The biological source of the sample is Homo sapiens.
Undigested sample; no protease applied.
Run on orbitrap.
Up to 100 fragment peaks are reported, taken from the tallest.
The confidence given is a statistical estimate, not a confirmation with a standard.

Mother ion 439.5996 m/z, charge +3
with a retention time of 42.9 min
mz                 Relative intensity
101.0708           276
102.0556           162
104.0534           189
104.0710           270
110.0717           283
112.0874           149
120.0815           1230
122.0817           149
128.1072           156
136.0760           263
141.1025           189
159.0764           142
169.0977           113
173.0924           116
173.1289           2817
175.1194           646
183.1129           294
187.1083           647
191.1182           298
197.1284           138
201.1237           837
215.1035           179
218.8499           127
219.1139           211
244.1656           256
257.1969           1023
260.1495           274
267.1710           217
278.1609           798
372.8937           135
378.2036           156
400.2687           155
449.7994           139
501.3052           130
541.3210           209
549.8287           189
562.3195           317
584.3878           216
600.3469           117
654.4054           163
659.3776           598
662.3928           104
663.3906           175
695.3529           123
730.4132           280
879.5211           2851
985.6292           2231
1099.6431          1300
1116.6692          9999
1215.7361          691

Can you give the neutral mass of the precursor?
1315.777 Da, found by subtracting 1.00728 from the m/z and multiplying the difference by 3.

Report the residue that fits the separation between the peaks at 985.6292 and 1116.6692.
With a residue mass of 131.0405, methionine (M) matches the gap of 131.0400.

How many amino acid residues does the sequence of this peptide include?
The peptide has 11 residues.

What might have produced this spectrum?
TVMSVKIIRNR [99%]

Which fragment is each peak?
104.05,imm M
112.09,imm R-17
169.10,internal-SV-18
173.13,a2
175.12,y1
183.11,b2-18
187.11,internal-SV
201.12,b2
372.89,y9^3
400.27,y6^2
449.80,y7^2
541.32,y4-17
549.83,y9-18^2
654.41,y5-17
985.63,y8
1099.64,y9-17
1116.67,y9
1215.74,y10